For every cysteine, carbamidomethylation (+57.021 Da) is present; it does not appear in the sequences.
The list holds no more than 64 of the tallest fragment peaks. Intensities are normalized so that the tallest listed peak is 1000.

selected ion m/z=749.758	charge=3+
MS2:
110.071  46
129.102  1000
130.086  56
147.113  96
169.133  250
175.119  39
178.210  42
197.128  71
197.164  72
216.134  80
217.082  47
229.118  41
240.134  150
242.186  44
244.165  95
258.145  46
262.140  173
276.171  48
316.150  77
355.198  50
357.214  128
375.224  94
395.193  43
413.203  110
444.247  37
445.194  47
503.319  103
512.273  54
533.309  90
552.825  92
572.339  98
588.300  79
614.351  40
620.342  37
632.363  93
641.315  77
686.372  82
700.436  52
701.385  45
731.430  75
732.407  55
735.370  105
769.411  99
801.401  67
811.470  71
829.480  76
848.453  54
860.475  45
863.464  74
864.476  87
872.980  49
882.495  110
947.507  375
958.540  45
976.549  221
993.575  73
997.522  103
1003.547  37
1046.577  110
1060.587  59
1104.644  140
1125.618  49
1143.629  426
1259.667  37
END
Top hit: none found
Precursor neutral mass: 2246.252 Da

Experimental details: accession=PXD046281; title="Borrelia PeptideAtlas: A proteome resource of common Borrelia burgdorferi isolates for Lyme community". The sample analysed here came from Borreliella burgdorferi.